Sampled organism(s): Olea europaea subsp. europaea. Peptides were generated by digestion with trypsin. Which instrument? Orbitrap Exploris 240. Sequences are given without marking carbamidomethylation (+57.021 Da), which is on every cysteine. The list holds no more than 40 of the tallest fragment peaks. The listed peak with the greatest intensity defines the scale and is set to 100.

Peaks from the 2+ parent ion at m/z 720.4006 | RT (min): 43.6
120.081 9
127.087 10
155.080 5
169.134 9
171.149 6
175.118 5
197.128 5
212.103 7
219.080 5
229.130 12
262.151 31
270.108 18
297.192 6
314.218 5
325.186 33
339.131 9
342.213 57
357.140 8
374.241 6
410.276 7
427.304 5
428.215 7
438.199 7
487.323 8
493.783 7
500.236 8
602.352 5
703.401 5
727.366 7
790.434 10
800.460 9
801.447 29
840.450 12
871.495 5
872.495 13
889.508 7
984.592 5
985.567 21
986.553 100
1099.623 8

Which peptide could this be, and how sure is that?
#1 PGDSVLAPLLTNSR: high, 99%

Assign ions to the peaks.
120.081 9 unknown
127.087 10 a2
155.080 5 b2
169.134 9 unknown
171.149 6 unknown
175.118 5 y1
197.128 5 unknown
212.103 7 unknown
219.080 5 unknown
229.130 12 unknown
262.151 31 y2
270.108 18 b3
297.192 6 unknown
314.218 5 unknown
325.186 33 unknown
339.131 9 b4-H2O
342.213 57 unknown
357.140 8 b4
374.241 6 unknown
410.276 7 unknown
427.304 5 unknown
428.215 7 unknown
438.199 7 b5-H2O
487.323 8 unknown
493.783 7 unknown
500.236 8 unknown
602.352 5 unknown
703.401 5 y6
727.366 7 unknown
790.434 10 unknown
800.460 9 y7
801.447 29 unknown
840.450 12 unknown
871.495 5 y8
872.495 13 unknown
889.508 7 unknown
984.592 5 y9
985.567 21 unknown
986.553 100 unknown
1099.623 8 unknown

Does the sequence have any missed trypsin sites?
Missed cleavages: none.

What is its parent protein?
ASPARTIC PROTEASE IN GUARD CELL 1-like (OLEA9_A087094, A0A8S0S7R2), residues 311 to 324.

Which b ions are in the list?
b2, b3 and b4.

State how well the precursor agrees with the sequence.
Calculation gives m/z 720.3963, hence an error of +6.0 ppm.